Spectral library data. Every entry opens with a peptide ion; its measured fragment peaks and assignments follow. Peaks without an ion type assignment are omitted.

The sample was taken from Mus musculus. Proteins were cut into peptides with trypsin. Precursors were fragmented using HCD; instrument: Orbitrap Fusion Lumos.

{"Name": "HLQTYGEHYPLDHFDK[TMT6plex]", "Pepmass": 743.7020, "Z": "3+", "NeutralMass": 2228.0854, "peaks": [[136.08,14.0,"immonium Y"],[223.16,70.3,"a2"],[230.17,33.2,"cleaved tag"],[251.15,48.3,"b2"],[253.09,8.3,"internal-DH"],[257.14,4.4,"internal-HF-CO"],[267.11,4.6,"internal-EH"],[273.13,7.3,"internal-HY-CO"],[285.13,5.8,"internal-HF"],[301.13,10.3,"internal-HY"],[306.12,5.1,"internal-GEH-H2O"],[324.13,11.5,"internal-GEH"],[326.17,8.3,"internal-PLD"],[361.20,30.3,"b3-H2O"],[376.28,75.6,"y1"],[379.21,4.6,"b3"],[388.22,15.4,"y4++"],[436.73,4.6,"y5-H2O++"],[445.73,5.3,"y5++"],[462.25,6.5,"b4-H2O"],[463.23,6.4,"b4-NH3"],[480.26,5.7,"b4"],[483.72,16.2,"b8++"],[487.19,8.9,"internal-YGEH"],[491.30,39.8,"y2"],[550.80,26.5,"y7++"],[610.30,5.7,"internal-PLDHF"],[632.33,9.6,"y8++"],[638.37,60.6,"y3"],[643.32,4.5,"b5"],[700.34,5.5,"b6"],[700.86,5.1,"y9++"],[725.32,10.2,"internal-PLDHFD"],[775.43,62.3,"y4"],[793.89,4.5,"y11++"],[801.39,10.0,"a7"],[811.37,9.6,"b7-H2O"],[829.38,40.4,"b7"],[890.46,22.7,"y5"],[938.45,11.7,"a8"],[948.43,5.3,"b8-H2O"],[966.44,12.0,"b8"],[981.47,5.8,"y14-NH3++"],[1003.54,11.1,"y6"],[1082.58,9.5,"y7-H2O"],[1100.59,100.0,"y7"],[1101.51,8.8,"a9"],[1129.51,8.0,"b9"],[1263.66,15.4,"y8"],[1454.67,4.5,"b12"]]}
Confidence: very high, 99%

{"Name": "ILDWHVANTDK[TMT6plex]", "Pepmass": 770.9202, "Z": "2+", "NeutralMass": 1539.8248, "peaks": [[159.09,17.3,"immonium W"],[199.18,10.9,"a2"],[209.14,20.1,"internal-HV-CO"],[227.18,6.4,"b2"],[229.12,1.5,"internal-LD"],[230.17,30.0,"cleaved tag"],[237.13,14.5,"internal-HV"],[274.12,6.0,"internal-DW-CO"],[296.15,4.9,"internal-WH-CO"],[302.11,3.2,"internal-DW"],[308.17,2.3,"internal-HVA"],[324.15,19.9,"internal-WH"],[342.20,21.9,"b3"],[359.25,1.4,"y1-NH3"],[376.28,56.7,"y1"],[415.20,1.9,"internal-LDW"],[422.21,1.5,"internal-HVAN"],[423.21,7.7,"internal-WHV"],[439.17,19.0,"internal-DWH"],[473.29,1.4,"y2-H2O"],[491.30,12.7,"y2"],[500.29,6.6,"a4"],[507.28,6.3,"y7++"],[528.28,4.0,"b4"],[538.24,4.0,"internal-DWHV"],[552.26,7.4,"internal-LDWH"],[574.34,2.5,"y3-H2O"],[591.81,3.7,"y8-NH3++"],[592.35,16.1,"y3"],[637.35,26.2,"a5"],[647.33,1.5,"b5-H2O"],[665.34,17.4,"b5"],[689.37,6.8,"y4-NH3"],[706.39,31.5,"y4"],[736.41,3.8,"a6"],[759.42,4.6,"y5-H2O"],[760.40,6.3,"y5-NH3"],[764.41,7.5,"b6"],[777.43,100.0,"y5"],[835.45,1.9,"b7"],[858.49,2.3,"y6-H2O"],[859.47,4.8,"y6-NH3"],[876.50,53.0,"y6"],[996.53,1.3,"y7-NH3"],[1013.56,15.1,"y7"],[1199.64,1.8,"y8"],[1314.66,2.1,"y9"]]}
Confidence: very high, 99%

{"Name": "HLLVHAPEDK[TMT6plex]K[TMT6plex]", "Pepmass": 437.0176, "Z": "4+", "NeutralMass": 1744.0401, "peaks": [[181.11,5.3,"internal-HA-CO"],[199.11,5.4,"internal-PE-CO"],[199.18,3.8,"internal-LL-CO"],[209.10,7.6,"internal-HA"],[209.14,1.9,"internal-VH-CO"],[223.16,22.2,"a2"],[227.10,1.8,"internal-PE"],[227.18,4.0,"internal-LL"],[230.17,24.8,"cleaved tag"],[237.13,5.1,"internal-VH"],[251.15,47.1,"b2"],[300.68,21.2,"b5++"],[308.17,2.1,"internal-VHA"],[336.24,1.1,"a3"],[342.13,1.9,"internal-PED"],[346.22,36.8,"b3-H2O"],[350.22,7.7,"internal-LVH"],[358.89,5.1,"y5+++"],[364.23,43.7,"b3"],[367.27,30.6,"y2++"],[376.28,14.6,"y1"],[421.26,1.4,"internal-LVHA"],[424.78,26.9,"y3++"],[435.31,16.3,"a4"],[445.29,1.7,"b4-H2O"],[463.30,76.8,"b4"],[473.29,1.4,"internal-DK[TMT6plex]"],[480.30,6.3,"y4-H2O++"],[489.31,45.2,"y4++"],[528.83,1.8,"y5-H2O++"],[537.83,100.0,"y5++"],[572.37,4.7,"a5"],[573.35,21.7,"y6++"],[600.36,3.9,"b5"],[602.34,1.4,"internal-EDK[TMT6plex]"],[641.88,1.9,"y7++"],[643.40,1.2,"a6"],[671.40,2.4,"b6"],[699.39,2.9,"internal-PEDK[TMT6plex]"],[733.53,1.8,"y2"],[848.56,1.5,"y3"],[977.60,1.9,"y4"],[1074.66,2.6,"y5"]]}
Confidence: very high, 99%

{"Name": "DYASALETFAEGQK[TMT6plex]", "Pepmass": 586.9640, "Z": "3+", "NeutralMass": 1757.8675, "peaks": [[120.08,35.0,"immonium F"],[136.08,17.7,"immonium Y"],[141.07,3.3,"internal-AS-H2O"],[157.13,3.8,"internal-AL-CO"],[159.08,3.1,"internal-AS"],[169.06,4.8,"internal-EG-H2O"],[173.09,4.7,"internal-AE-CO"],[185.13,3.3,"internal-AL"],[186.09,3.1,"internal-GQ"],[187.07,1.6,"internal-EG"],[191.12,3.1,"internal-FA-CO"],[201.09,7.7,"internal-AE"],[212.10,8.4,"internal-ASA-H2O"],[213.09,4.5,"internal-ET-H2O"],[215.14,2.1,"internal-LE-CO"],[219.11,4.7,"internal-FA"],[221.13,8.1,"internal-TF-CO"],[230.11,2.2,"internal-ASA"],[230.17,16.9,"cleaved tag"],[231.10,1.7,"internal-ET"],[235.11,1.5,"internal-YA"],[243.13,7.0,"internal-LE"],[244.16,6.7,"y2-NH3++"],[249.12,4.6,"internal-TF"],[251.10,100.0,"a2"],[252.67,1.5,"y2++"],[272.16,4.2,"internal-SAL"],[272.67,2.5,"y3-NH3++"],[279.10,24.0,"b2"],[314.17,2.2,"internal-ALE"],[320.16,2.5,"internal-TFA"],[326.17,5.7,"internal-LET-H2O"],[343.20,2.7,"internal-ASAL"],[344.18,3.2,"internal-LET"],[348.16,2.3,"internal-FAE"],[350.14,7.1,"b3"],[359.25,1.5,"y1-NH3"],[376.28,62.7,"y1"],[401.20,2.6,"internal-SALE"],[419.16,8.0,"b4-H2O"],[437.17,2.1,"b4"],[449.20,2.2,"internal-ETFA"],[486.32,1.7,"y2-H2O"],[487.31,13.0,"y2-NH3"],[490.19,8.6,"b5-H2O"],[504.33,19.6,"y2"],[508.20,4.8,"b5"],[544.33,6.6,"y3-NH3"],[561.36,78.0,"y3"],[603.28,2.5,"b6-H2O"],[621.29,5.5,"b6"],[672.39,11.8,"y4-H2O"],[673.37,1.9,"y4-NH3"],[690.40,40.3,"y4"],[743.42,2.7,"y5-H2O"],[744.41,2.3,"y5-NH3"],[750.33,2.1,"b7"],[761.44,35.1,"y5"],[833.37,3.9,"b8-H2O"],[851.38,1.9,"b8"],[890.49,2.1,"y6-H2O"],[908.50,14.1,"y6"],[1009.55,10.7,"y7"],[1120.58,2.7,"y8-H2O"],[1138.59,4.7,"y8"]]}
Confidence: very high, 99%

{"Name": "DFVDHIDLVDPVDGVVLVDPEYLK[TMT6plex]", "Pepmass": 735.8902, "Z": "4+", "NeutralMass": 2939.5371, "peaks": [[120.08,41.4,"immonium F"],[136.08,36.9,"immonium Y"],[169.13,15.3,"internal-PV-CO"],[185.09,15.2,"internal-DP-CO"],[185.16,15.2,"internal-LV-CO"],[197.13,6.5,"internal-PV"],[199.11,10.4,"internal-PE-CO"],[201.12,4.4,"internal-ID-CO"],[213.09,10.1,"internal-DP"],[213.16,13.0,"internal-LV"],[215.10,7.1,"internal-VD"],[227.10,31.1,"internal-PE"],[229.12,19.1,"internal-ID"],[230.17,22.5,"cleaved tag"],[235.11,18.4,"a2"],[256.17,5.9,"internal-GVV"],[263.10,10.1,"b2"],[272.12,15.1,"internal-VDG"],[312.16,35.0,"internal-VDP"],[312.23,5.2,"internal-VVL"],[328.19,6.8,"internal-DLV"],[342.13,9.9,"internal-DPE"],[366.18,9.6,"internal-DHI"],[369.18,7.8,"internal-PVDG"],[371.19,14.9,"internal-VDGV"],[376.28,100.0,"y1"],[390.17,11.1,"internal-PEY"],[427.18,5.7,"internal-DPVD"],[439.76,12.4,"y5++"],[468.24,6.7,"internal-PVDGV"],[481.20,7.8,"internal-DHID"],[489.36,75.2,"y2"],[567.32,5.6,"internal-PVDGVV"],[586.26,9.3,"a5"],[614.26,20.7,"b5"],[652.42,68.5,"y3"],[699.35,5.3,"a6"],[709.33,6.0,"b6-H2O"],[727.34,20.4,"b6"],[763.46,6.0,"y4-H2O"],[781.47,23.7,"y4"],[842.37,47.9,"b7"],[878.52,80.0,"y5"],[927.45,11.3,"a8"],[937.44,9.2,"b8-H2O"],[955.45,55.0,"b8"],[993.54,24.0,"y6"],[1054.52,33.4,"b9"],[1092.62,6.7,"y7"],[1169.55,63.4,"b10"],[1537.72,9.1,"b14"]]}
Confidence: very high, 99%